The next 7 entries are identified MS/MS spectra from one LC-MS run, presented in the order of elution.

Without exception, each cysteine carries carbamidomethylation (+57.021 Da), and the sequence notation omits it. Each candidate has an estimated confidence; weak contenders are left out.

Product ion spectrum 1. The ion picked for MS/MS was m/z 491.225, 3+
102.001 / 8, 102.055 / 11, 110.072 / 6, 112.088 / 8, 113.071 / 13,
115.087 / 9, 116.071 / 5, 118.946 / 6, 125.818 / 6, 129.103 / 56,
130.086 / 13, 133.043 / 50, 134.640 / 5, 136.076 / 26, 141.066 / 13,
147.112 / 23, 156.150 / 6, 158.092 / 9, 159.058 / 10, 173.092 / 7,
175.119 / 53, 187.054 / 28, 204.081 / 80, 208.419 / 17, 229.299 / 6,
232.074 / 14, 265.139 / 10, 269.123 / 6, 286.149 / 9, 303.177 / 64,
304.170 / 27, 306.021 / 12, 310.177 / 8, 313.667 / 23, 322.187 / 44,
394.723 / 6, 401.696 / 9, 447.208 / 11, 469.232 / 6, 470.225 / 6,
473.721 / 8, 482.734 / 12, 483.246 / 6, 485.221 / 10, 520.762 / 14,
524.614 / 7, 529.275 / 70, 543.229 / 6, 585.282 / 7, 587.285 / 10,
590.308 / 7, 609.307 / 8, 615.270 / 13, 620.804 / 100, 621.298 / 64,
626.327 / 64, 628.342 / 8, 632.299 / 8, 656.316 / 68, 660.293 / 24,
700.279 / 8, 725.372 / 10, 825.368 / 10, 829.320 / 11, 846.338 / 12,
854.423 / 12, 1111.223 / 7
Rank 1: CAAEREEPPEQR
Conf.: 0.99
Matched intensity: 53%
Fragment assignments: 620.804 = y10++ | 204.081 = a2 | 529.275 = y4 | 656.316 = y11++ | 626.327 = y5 | 303.177 = y2 | 175.119 = y1 | 133.043 = a1 | 313.667 = y5++ | 232.074 = b2 | 520.762 = y8++ | 846.338 = b7 | 102.055 = imm(E) | 829.320 = b7-NH3 | 485.221 = prec-H2O+++ | 265.139 = y4++ | 286.149 = y2-NH3 | 158.092 = y1-NH3 | 700.279 = b6-NH3 | 112.088 = imm(R-NH3) | 609.307 = y5-NH3 | 585.282 = y9++

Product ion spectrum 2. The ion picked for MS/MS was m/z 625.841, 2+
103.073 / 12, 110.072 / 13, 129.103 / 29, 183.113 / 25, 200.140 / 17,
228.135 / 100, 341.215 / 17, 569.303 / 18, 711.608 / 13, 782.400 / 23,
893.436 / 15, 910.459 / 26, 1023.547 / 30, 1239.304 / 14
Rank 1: AVGLQPAGDVNLP
Conf.: 0.90
Matched intensity: 65%
Fragment assignments: 228.135 = b3 | 1023.547 = y10 | 910.459 = y9 | 782.400 = y8 | 200.140 = a3 | 341.215 = b4 | 893.436 = y9-NH3

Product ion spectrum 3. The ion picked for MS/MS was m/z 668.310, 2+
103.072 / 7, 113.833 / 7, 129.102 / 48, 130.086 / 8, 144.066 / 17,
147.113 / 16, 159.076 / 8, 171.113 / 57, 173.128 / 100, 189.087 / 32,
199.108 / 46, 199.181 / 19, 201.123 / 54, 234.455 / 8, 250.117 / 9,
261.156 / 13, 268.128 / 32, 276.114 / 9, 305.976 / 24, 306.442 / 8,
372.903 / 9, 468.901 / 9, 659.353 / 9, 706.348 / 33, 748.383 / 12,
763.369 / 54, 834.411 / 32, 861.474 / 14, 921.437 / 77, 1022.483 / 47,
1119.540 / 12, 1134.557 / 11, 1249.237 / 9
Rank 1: DTPTSAGPNSFNK
Conf.: 0.99
Matched intensity: 44%
Fragment assignments: 921.437 = y9 | 763.369 = y7 | 129.102 = y1-H2O | 1022.483 = y10 | 706.348 = y6 | 834.411 = y8 | 189.087 = a2 | 147.113 = y1 | 261.156 = y2 | 1119.540 = y11 | 130.086 = y1-NH3

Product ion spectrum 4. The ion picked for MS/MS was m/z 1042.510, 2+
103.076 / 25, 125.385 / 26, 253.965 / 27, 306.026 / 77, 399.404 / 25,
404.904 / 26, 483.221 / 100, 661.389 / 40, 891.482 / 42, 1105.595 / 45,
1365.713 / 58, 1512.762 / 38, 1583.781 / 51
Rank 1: ESVNAAFEMTLTEGSKLEK
Conf.: 0.90
Matched intensity: 64%
Fragment assignments: 483.221 = b5-H2O | 1365.713 = y12 | 1583.781 = y14 | 1105.595 = y10 | 891.482 = y8 | 661.389 = y6 | 1512.762 = y13

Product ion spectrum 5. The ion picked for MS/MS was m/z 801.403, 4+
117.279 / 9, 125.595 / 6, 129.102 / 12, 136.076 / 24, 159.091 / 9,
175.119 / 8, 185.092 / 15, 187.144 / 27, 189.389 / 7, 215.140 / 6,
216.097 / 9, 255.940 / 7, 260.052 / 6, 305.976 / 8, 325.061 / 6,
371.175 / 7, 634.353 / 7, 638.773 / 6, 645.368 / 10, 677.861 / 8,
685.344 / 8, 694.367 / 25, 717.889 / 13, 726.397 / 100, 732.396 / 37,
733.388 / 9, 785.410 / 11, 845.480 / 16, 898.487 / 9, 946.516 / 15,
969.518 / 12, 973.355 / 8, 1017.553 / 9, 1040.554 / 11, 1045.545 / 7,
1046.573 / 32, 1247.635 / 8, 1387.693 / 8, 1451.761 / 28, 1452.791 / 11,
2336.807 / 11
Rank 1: LTGVNDKMAEYTNSAGVPSLNAALMHTLQR
Conf.: 0.90
Matched intensity: 49%
Fragment assignments: 726.397 = y13++ | 1451.761 = y13 | 187.144 = a2 | 136.076 = imm(Y) | 185.092 = int PS | 717.889 = y13-NH3++ | 969.518 = y8 | 785.410 = y6 | 1040.554 = y9 | 216.097 = int TN | 898.487 = y7 | 677.861 = y12++ | 175.119 = y1 | 634.353 = y11++ | 215.140 = b2

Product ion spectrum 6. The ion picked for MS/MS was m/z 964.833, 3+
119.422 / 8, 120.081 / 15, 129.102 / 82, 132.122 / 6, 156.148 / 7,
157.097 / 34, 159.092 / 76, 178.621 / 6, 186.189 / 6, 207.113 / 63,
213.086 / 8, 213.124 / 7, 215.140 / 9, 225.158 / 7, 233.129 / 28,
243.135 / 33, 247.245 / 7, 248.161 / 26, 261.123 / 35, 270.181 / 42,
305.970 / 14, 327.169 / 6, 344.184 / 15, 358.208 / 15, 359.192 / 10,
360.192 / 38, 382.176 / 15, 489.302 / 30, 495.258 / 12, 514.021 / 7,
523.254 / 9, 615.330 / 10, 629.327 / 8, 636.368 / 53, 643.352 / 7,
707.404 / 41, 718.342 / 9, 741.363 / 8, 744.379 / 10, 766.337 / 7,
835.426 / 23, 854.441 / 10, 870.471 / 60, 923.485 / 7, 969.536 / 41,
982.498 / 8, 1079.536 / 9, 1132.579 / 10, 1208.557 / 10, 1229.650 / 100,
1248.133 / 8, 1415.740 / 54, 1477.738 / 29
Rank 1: GVLETFSGTETNKIWPYVYAFLQTK
Conf.: 0.90
Matched intensity: 76%
Fragment assignments: 1229.650 = y10 | 129.102 = a2 | 159.092 = imm(W) | 870.471 = y7 | 1415.740 = y11 | 636.368 = y5 | 270.181 = b3 | 707.404 = y6 | 969.536 = y8 | 360.192 = int PYV | 261.123 = int PY | 157.097 = b2 | 243.135 = int LE | 489.302 = y4 | 1477.738 = b14 | 233.129 = int PY-CO | 248.161 = y2 | 120.081 = imm(F) | 358.208 = y3-H2O | 382.176 = int YAF | 495.258 = int YAFL | 359.192 = y3-NH3 | 615.330 = y10++ | 215.140 = int LE-CO | 523.254 = int PYVY | 629.327 = b6-H2O | 741.363 = int PYVYAF

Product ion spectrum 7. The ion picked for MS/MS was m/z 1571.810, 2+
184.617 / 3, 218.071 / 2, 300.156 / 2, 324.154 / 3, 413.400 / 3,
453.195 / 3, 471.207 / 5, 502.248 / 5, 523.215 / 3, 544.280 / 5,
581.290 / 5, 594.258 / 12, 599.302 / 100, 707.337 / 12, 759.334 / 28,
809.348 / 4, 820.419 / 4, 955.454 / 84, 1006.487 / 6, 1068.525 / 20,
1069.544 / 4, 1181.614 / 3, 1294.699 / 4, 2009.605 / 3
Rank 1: ALIDMYIEGIADLGEMILLLPVCPPEEK
Conf.: 0.90
Matched intensity: 89%
Fragment assignments: 599.302 = y5 | 955.454 = y8 | 759.334 = y6 | 1068.525 = y9 | 707.337 = b6 | 1006.487 = b9 | 502.248 = y4 | 544.280 = b5 | 581.290 = y5-H2O | 820.419 = b7 | 1294.699 = y11 | 523.215 = int IDMY | 324.154 = int PPE | 453.195 = int PPEE | 1181.614 = y10 | 300.156 = int IEG

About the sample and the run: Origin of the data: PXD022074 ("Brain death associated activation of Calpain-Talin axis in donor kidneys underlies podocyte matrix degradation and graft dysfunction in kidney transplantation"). Species of origin: Homo sapiens. Experimental condition: run type: fraction series; material: kidney cortex biopsy, pooled; fraction: gel slice 19. The digesting enzyme was trypsin. Which instrument? Q Exactive HF.